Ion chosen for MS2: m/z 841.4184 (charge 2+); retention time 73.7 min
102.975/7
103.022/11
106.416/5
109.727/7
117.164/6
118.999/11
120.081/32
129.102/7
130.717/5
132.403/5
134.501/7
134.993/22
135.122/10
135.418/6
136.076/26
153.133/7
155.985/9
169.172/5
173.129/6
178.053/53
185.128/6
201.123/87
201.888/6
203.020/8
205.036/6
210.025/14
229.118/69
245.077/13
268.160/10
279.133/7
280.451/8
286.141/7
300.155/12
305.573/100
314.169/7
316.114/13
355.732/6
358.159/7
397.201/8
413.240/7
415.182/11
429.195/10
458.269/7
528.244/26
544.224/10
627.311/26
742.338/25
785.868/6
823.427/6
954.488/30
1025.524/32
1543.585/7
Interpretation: DLADELALVDVMEDK[Label:13C(6)] (confidence 0.99)
Molecular formula: C65[13C]6H118N16O28S
Precursor error: -0.1 ppm
Explained intensity: 50%
Bond coverage: 12 of 14
From protein: L-lactate dehydrogenase A chain (Ldha, P06151)
Location: 43-57
Species: Mus musculus
Fragment assignments:
201.123	a2+
229.118	b2+
1025.524	y9+
954.488	y8+
627.311	y5+
528.244	y4+
742.338	y6+
245.077	int DE
316.114	int ADE
300.155	b3+
415.182	b4+
544.224	b5+
429.195	int LADE
268.160	y2+
135.122	y1-H2O+
397.201	y3+
358.159	int DEL
153.133	y1+
314.169	int ELA
185.128	int LA

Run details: The sample analysed here came from Mus musculus. Sample details: treatment: pulsed SILAC heavy lysine diet. Digested with trypsin. Peptide fragmentation: HCD.